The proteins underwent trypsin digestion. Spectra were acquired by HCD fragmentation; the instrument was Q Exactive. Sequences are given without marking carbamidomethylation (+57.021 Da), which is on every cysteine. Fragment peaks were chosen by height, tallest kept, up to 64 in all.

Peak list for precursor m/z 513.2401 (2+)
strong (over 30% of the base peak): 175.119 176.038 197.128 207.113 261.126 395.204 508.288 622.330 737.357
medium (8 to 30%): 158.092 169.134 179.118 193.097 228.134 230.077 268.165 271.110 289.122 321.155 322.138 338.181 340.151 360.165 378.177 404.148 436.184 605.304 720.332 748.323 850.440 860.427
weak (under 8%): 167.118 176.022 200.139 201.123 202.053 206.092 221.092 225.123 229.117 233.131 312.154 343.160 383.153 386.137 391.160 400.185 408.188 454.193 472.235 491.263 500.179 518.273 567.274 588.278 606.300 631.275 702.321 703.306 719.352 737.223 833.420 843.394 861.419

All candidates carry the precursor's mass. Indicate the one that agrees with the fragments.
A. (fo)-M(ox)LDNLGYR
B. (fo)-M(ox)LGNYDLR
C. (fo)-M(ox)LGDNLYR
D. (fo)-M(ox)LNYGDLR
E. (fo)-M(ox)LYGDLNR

(fo)-M(ox)LDNLGYR, option A. b and y ions matched to peaks: 11 for A, 5 for B, 6 for C, 5 for D and 5 for E.

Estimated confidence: 90%
Peak assignments: 395.20 is y3; 622.33 is y5; 737.36 is y6; 176.04 is b1; 175.12 is y1; 508.29 is y4; 261.13 is a2; 158.09 is y1-NH3; 720.33 is y6-NH3; 338.18 is y2; 378.18 is y3-NH3; 289.12 is b2; 605.30 is y5-NH3; 321.16 is y2-NH3; 340.15 is b3-CH4SO; 193.10 is internal-GY-CO; 850.44 is y7; 271.11 is b2-H2O; 230.08 is internal-DN; 404.15 is b3; 228.13 is internal-NL; 343.16 is internal-LDN; 454.19 is b4-CH4SO; 201.12 is internal-LD-CO; 229.12 is internal-LD; 567.27 is b5-CH4SO; 200.14 is internal-NL-CO; 386.14 is b3-H2O; 491.26 is y4-NH3; 225.12 is b2-CH4SO; 221.09 is internal-GY; 719.35 is y6-H2O; 500.18 is b4-H2O; 833.42 is y7-NH3; 400.19 is internal-DNLG; 631.28 is b5